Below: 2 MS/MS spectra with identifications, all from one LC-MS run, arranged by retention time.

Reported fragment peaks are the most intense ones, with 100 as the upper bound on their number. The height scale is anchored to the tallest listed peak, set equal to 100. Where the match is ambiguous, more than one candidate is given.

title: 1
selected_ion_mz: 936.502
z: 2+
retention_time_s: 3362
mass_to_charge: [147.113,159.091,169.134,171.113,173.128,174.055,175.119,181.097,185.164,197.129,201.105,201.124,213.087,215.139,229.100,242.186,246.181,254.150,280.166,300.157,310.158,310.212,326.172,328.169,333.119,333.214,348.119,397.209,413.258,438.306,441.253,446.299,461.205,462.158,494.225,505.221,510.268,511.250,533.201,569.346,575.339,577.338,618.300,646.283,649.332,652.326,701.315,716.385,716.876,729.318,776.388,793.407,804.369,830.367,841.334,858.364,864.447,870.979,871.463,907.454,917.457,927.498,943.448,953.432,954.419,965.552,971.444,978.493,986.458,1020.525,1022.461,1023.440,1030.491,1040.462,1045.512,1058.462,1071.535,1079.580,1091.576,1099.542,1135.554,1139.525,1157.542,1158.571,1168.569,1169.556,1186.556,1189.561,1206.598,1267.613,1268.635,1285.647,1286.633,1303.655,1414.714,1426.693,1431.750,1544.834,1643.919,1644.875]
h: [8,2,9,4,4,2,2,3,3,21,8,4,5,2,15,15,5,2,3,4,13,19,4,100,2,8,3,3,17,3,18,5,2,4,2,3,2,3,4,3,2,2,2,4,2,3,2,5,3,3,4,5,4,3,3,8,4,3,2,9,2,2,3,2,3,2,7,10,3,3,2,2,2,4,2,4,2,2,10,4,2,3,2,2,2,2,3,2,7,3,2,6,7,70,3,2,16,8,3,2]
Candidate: MPVIKPDIANW(+31.99)ELSVK (prob. 90%)
Molecular formula: C85H138N20O25S
Calculated monoisotopic mass: 1870.9863 Da
Matched intensity: 78%
Cleavages seen: 15 of 15
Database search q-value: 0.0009
Annotated peaks: 147.11 (y1); 246.18 (y2); 333.21 (y3); 446.30 (y4); 575.34 (y5); 793.41 (y6); 907.45 (y7); 978.49 (y8); 1091.58 (y9); 1206.60 (y10); 1303.66 (y11); 652.33 (y11++); 1431.75 (y12); 716.39 (y12++); 1544.83 (y13); 1643.92 (y14); 870.98 (y15++); 229.10 (b2); 328.17 (b3); 441.25 (b4); 569.35 (b5); 965.55 (b9); 1079.58 (b10); 649.33 (b11++); 1426.69 (b12); 776.39 (y6-NH3); 1189.56 (y10-NH3); 1285.65 (y11-H2O); 1286.63 (y11-NH3); 1414.71 (y12-NH3); 310.16 (b3-H2O); 201.11 (a2); 413.26 (a4); 927.50 (prec-H2O++); 169.13 (int PV-CO); 173.13 (int LS-CO); 197.13 (int PV); 201.12 (int LS); 213.09 (int PD); 242.19 (int IK); 300.16 (int DIA); 310.21 (int PVI); 326.17 (int PDI); 333.12 (int NW(+31.99)); 348.12 (int W(+31.99)E); 397.21 (int PDIA); 438.31 (int PVIK); 461.21 (int W(+31.99)EL); 511.25 (int PDIAN); 533.20 (int ANW(+31.99)E); 729.32 (int PDIANW(+31.99)); 159.09 (W immonium)

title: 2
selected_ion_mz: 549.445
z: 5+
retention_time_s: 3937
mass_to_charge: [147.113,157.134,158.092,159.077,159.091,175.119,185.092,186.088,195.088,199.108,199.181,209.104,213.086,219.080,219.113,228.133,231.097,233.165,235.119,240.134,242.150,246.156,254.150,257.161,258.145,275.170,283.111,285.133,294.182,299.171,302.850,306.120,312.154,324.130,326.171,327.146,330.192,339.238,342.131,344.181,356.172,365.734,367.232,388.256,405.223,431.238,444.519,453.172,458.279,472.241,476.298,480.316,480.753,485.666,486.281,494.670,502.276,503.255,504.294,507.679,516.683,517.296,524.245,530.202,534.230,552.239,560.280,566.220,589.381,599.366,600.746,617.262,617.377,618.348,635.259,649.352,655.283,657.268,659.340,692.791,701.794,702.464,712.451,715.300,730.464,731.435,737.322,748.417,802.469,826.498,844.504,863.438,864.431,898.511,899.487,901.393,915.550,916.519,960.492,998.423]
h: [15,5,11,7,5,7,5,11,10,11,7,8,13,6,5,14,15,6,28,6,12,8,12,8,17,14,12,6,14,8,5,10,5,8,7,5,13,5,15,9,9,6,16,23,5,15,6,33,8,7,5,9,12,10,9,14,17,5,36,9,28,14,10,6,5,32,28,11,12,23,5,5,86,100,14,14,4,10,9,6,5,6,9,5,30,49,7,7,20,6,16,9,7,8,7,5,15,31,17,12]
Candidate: HGEEVTPEDVLSAAM(+15.99)YPDVFAHFK, carrying a calcium ion in place of two protons (+37.947 Da) at an undetermined site (prob. 90%)
Annotated peaks: 147.11 (y1); 294.18 (y2); 431.24 (y3); 502.28 (y4); 649.35 (y5); 748.42 (y6); 863.44 (y7); 960.49 (y8); 480.75 (y8++); 195.09 (b2); 324.13 (b3); 453.17 (b4); 552.24 (b5); 327.15 (b6++); 516.68 (b9++); 566.22 (b10++); 701.79 (b13++); 737.32 (b14++); 472.24 (y8-NH3++); 306.12 (b3-H2O); 534.23 (b5-H2O); 507.68 (b9-H2O++); 657.27 (b12-H2O++); 692.79 (b13-H2O++); 524.25 (a5); 312.15 (int PDV); 356.17 (int FAH)

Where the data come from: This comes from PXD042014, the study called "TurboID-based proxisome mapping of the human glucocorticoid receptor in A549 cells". Derived from Homo sapiens. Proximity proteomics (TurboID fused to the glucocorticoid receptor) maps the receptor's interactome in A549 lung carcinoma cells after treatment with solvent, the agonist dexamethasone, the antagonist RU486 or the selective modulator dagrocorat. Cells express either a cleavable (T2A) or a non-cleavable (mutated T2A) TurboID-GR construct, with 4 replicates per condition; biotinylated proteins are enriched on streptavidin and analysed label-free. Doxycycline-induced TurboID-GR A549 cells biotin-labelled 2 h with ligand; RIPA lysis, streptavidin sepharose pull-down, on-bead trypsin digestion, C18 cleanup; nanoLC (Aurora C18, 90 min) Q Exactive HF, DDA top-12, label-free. Experimental condition: strain: A549; material: cells; extract: streptavidin pull-down of biotinylated proteins. For digestion, trypsin was used. The spectra come from Q Exactive HF, and fragmentation was by HCD.